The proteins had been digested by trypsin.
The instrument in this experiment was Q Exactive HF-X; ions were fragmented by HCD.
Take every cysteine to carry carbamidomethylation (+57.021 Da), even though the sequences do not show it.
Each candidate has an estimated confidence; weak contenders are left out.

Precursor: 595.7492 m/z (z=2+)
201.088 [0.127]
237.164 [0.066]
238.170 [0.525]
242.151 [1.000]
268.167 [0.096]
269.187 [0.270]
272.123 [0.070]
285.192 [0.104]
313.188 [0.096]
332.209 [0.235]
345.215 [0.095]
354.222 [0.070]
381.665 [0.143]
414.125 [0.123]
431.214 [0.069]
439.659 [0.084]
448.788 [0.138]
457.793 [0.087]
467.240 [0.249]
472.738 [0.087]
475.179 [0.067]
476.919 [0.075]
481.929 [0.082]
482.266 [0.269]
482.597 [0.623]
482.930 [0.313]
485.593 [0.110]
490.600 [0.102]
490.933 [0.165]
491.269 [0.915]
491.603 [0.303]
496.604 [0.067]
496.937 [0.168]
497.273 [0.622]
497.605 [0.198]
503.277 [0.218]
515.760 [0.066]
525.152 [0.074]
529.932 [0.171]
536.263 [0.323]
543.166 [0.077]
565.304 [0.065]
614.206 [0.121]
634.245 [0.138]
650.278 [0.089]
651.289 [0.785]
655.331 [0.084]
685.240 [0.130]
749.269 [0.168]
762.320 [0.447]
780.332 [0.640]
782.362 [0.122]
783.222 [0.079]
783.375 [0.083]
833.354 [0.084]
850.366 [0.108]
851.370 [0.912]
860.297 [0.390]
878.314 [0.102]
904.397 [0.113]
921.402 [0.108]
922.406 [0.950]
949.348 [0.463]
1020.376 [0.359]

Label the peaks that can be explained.
238.170  y2
467.240  y5
634.245  y6
749.269  y7
878.314  y8
439.659  y8^2+
949.348  y9
475.179  y9^2+
1020.376  y10
242.151  b3
313.188  b4
536.263  y6-H3PO4
651.289  y7-H3PO4
780.332  y8-H3PO4
860.297  y8-H2O
851.370  y9-H3PO4
922.406  y10-H3PO4
285.192  a4
201.088  int(AE)
272.123  int(AAE)

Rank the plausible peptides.
GLAAEDS[+79.9663]GGDSK[+4.0251] [secure]